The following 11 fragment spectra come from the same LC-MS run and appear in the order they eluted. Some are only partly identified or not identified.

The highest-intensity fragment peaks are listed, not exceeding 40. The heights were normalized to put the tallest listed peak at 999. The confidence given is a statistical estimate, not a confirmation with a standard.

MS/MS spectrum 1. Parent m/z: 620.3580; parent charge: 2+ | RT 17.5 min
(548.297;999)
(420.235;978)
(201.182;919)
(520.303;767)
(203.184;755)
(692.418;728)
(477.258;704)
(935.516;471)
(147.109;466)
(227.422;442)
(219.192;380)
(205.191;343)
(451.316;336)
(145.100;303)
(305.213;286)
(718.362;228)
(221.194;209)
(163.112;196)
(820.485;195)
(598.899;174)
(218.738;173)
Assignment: (itraq8)-DGAP(ox)GAK(itraq8)
Estimated probability: 0.75
Precursor neutral mass: 1238.701 Da
Peak annotations:
305.21: intact tag
420.24: b1
451.32: y1
477.26: b2
520.30: a3
548.30: b3
692.42: y4
718.36: b5
820.49: y6

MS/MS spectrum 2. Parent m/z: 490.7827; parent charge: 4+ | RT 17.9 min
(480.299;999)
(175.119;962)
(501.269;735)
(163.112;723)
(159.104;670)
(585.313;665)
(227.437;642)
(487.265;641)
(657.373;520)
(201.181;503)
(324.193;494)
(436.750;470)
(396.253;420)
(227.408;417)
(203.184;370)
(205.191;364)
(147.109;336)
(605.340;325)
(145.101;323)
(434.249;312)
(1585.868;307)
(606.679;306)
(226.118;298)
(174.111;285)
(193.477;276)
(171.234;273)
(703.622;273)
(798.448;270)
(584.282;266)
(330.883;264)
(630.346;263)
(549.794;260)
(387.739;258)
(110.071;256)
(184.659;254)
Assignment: (itraq8)-EGRPQEPAP(ox)AK(itraq8)R
Estimated probability: 0.75
Precursor neutral mass: 1959.102 Da
Peak annotations:
175.12: y1
226.12: PQ internal
324.19: b3++
387.74: y4-NH3++
396.25: y4++
434.25: b1
436.75: b5++
480.30: y6++
501.27: b6++
549.79: b7++
585.31: b8++
630.35: b3-NH3
657.37: y9++

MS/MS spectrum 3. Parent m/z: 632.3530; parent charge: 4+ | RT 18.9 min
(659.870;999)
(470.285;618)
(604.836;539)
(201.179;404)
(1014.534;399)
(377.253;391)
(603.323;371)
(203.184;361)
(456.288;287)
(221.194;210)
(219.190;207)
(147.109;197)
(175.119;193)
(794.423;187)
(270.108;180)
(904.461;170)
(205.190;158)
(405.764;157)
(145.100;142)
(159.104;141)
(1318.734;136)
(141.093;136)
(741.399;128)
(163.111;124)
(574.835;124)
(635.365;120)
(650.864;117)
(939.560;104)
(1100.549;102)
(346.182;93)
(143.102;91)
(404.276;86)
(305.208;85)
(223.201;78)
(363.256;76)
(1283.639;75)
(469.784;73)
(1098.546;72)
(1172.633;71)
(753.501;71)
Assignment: not identified
Precursor neutral mass: 2525.383 Da

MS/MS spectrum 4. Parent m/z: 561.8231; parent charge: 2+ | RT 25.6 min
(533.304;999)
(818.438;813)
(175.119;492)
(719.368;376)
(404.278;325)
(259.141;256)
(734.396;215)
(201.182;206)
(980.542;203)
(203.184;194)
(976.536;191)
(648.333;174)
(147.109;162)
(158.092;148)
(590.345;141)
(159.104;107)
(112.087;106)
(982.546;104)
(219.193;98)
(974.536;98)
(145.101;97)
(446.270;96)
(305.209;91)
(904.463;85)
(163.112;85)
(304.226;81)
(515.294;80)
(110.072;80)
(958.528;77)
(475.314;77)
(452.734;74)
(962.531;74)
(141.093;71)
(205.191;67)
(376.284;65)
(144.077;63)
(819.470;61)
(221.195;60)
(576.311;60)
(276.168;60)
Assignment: (itraq8)-VAN(deam)SGITR
Estimated probability: 0.99
Calculated monoisotopic mass: 1121.6347 Da | Intensity explained: 52% | Precursor neutral mass: 1121.632 Da | Residues whose order the peaks leave open: none
Peak annotations:
112.09: imm(R-NH3)
158.09: y1-NH3
175.12: y1
259.14: y2-NH3
276.17: y2
376.28: a1
404.28: b1
446.27: y4
475.31: b2
515.29: y5-H2O
533.30: y5
590.35: b3
648.33: y6
719.37: y7
734.40: b5

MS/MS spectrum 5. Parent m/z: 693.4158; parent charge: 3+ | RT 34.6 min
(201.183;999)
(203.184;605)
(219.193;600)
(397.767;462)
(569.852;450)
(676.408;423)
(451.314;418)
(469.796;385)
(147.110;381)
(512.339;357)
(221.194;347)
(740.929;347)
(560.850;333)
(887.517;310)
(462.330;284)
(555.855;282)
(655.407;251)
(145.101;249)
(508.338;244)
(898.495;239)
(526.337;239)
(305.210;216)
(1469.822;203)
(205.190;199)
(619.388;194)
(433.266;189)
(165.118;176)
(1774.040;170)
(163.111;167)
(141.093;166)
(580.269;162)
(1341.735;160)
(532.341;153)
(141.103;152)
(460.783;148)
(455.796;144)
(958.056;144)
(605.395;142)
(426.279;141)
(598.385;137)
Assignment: no peptide assigned
Precursor neutral mass: 2077.226 Da

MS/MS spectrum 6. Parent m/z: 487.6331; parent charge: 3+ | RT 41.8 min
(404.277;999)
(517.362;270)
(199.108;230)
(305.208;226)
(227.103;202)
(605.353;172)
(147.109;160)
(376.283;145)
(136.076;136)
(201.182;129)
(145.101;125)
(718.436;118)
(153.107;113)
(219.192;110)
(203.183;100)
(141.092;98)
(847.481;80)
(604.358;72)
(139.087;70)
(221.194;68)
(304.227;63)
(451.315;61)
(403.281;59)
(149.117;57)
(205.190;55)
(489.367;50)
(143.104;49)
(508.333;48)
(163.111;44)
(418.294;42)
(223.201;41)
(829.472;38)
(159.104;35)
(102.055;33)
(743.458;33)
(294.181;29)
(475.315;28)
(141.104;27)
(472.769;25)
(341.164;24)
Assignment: (itraq8)-VIPELN(-nh3)GK(itraq8)
Estimated probability: 0.75
Precursor neutral mass: 1459.877 Da
Peak annotations:
102.06: imm(E)
199.11: PE-CO internal
227.10: PE internal
305.21: intact tag
376.28: a1
404.28: b1
451.32: y1
472.77: y6++
489.37: a2
508.33: y2
517.36: b2
605.35: y3
718.44: y4
743.46: b4
829.47: y5-H2O
847.48: y5

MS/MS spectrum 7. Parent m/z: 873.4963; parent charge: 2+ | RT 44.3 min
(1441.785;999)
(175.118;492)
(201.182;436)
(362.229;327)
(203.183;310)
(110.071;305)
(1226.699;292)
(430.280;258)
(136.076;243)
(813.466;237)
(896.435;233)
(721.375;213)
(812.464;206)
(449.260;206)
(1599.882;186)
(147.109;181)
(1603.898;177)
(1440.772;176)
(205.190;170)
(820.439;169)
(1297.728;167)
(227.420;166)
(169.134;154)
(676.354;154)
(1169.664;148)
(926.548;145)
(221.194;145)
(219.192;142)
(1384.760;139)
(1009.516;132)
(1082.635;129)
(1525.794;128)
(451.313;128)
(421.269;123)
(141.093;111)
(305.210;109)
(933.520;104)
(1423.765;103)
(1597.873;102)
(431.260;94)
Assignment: (itraq8)-GSAGSGVIGPVEAAIR at M+1
Estimated probability: 0.90
Calculated monoisotopic mass: 1743.9786 Da | Intensity explained: 32% | Precursor neutral mass: 1744.978 Da (M+1 peak) | Residues whose order the peaks leave open: A3-G6, G9-E12, A13-I15
Peak annotations:
175.12: y1
305.21: intact tag
362.23: b1
421.27: a2
430.28: y4
431.26: b2-H2O
449.26: b2
721.38: b6
812.46: y8
813.47: y8 isotope
820.44: b7
933.52: b8
1297.73: b12-H2O

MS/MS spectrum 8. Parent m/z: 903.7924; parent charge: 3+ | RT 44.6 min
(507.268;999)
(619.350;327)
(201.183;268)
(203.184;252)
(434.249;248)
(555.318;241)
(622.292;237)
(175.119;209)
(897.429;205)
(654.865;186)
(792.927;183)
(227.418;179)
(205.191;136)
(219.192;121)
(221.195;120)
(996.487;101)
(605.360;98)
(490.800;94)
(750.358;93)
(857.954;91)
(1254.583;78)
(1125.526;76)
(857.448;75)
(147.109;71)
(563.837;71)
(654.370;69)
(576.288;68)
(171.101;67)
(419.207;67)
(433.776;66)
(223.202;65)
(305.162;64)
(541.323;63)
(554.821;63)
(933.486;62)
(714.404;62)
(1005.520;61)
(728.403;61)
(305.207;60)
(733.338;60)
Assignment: (itraq8)-EK(itraq8)NEQAFEEVFQN(deam)ANFR
Estimated probability: 0.98
Calculated monoisotopic mass: 2708.3656 Da | Intensity explained: 66% | Protein match: Replication protein A subunit (RPA1, A0A452G6Q8) | Location: 553-569 | Organism: Capra hircus | Precursor neutral mass: 2708.355 Da | Residues whose order the peaks leave open: A14-F16
Peak annotations:
175.12: y1
305.16: y2-NH3
419.21: y3-NH3
433.78: b2++
434.25: b1
490.80: b3++
507.27: y4
555.32: b4++
619.35: b5++
622.29: y5
654.87: b6++
728.40: b7++
733.34: y6-NH3
750.36: y6
792.93: b8++
857.45: b9++
857.95: b9++ isotope
897.43: y7
996.49: y8
1125.53: y9
1254.58: y10

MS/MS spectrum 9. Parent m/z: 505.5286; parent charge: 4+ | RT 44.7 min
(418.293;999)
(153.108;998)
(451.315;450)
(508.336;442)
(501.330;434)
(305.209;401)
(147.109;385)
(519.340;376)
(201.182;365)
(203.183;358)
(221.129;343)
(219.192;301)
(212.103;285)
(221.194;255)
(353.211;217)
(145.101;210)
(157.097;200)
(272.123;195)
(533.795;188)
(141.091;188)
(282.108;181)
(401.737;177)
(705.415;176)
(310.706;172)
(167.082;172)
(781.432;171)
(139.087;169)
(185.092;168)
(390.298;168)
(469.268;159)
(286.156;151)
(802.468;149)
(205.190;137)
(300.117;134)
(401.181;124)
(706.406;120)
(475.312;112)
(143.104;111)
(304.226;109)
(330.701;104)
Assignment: (itraq8)-LTFDTTFSPNT(-h2o)GK(itraq8)
Estimated probability: 0.85
Calculated monoisotopic mass: 2018.0934 Da | Intensity explained: 39% | Precursor neutral mass: 2018.085 Da | Residues whose order the peaks leave open: F3-D4, T5-S8, N10-T11
Peak annotations:
305.21: intact tag
353.21: y4++
390.30: a1
401.74: y5++
418.29: b1
451.32: y1
501.33: b2-H2O
508.34: y2
519.34: b2
705.42: y4
781.43: b4
802.47: y5

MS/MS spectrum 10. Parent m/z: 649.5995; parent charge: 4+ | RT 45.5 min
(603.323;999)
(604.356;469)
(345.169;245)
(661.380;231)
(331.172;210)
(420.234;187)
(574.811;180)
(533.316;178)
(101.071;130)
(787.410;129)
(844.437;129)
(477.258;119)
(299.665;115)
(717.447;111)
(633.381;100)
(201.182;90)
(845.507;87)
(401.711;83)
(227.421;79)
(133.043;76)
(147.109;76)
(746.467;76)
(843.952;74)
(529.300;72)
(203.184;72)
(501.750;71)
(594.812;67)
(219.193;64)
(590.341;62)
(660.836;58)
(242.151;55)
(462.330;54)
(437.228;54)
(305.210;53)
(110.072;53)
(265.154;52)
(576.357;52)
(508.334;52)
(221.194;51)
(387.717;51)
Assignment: (itraq8)-DLAIQLGM(ox)LDPAERD(cam)EK(itraq8)
Estimated probability: 0.10
Competing matches: (itraq8)-DLAIQLGM(ox)LDPAERDE(cam)K(itraq8), 0.10; (itraq8)-DLAIQLGM(ox)LDPAE(cam)RDEK(itraq8), 0.10
The fragments leave the site open.
Precursor neutral mass: 2594.369 Da
Peak annotations for the leading candidate:
101.07: imm(Q)
242.15: IQ internal
305.21: intact tag
420.23: b1
533.32: b2
576.36: a3
594.81: y7-NH3++
603.32: y7++
604.36: b3
660.84: y8++
717.45: b4
845.51: b5

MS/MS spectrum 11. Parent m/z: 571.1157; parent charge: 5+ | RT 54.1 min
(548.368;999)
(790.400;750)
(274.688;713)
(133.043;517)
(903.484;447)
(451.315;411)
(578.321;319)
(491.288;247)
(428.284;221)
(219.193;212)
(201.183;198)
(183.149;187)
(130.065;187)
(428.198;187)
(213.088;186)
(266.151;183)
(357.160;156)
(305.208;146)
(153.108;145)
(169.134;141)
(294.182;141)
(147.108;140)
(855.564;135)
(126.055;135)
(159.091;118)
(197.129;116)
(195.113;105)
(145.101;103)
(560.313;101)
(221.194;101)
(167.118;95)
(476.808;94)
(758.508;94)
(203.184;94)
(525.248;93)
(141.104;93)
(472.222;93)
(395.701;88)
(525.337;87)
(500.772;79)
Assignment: (itraq8)-WSPDIPVC(cam)APITC(cam)PPPPIPK(itraq8) at M+1
Estimated probability: 0.99
Calculated monoisotopic mass: 2849.5433 Da | Intensity explained: 76% | Protein match: Beta-2-glycoprotein 1 (APOH, A0A452FXZ3) | Location: 130-149 | Organism: Capra hircus | Precursor neutral mass: 2850.542 Da (M+1 peak) | Residues whose order the peaks leave open: P3-D4, P6-C13, P17-I18
Peak annotations:
133.04: imm(C(cam))
159.09: imm(W)
167.12: PP-CO internal
169.13: PV-CO internal
195.11: PP internal
197.13: PV internal
213.09: PD internal
274.69: y2++
305.21: intact tag
357.16: PVC(cam) internal
428.20: PVC(cam)A internal
428.28: y5++
451.32: y1
472.22: PITC(cam) internal
476.81: y6++
491.29: b1
525.25: PVC(cam)AP internal
525.34: y7++
548.37: y2
560.31: b2-H2O
578.32: b2
758.51: y4
790.40: b4
855.56: y5
903.48: b5

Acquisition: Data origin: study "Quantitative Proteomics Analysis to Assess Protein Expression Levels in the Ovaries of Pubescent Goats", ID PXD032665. organism=Capra hircus. Experimental condition: strain: Anhui white goat; material: ovary; itraq mix: prepubertal and pubertal ovaries. Digestion enzyme: trypsin. The measurements were made on Q Exactive HF.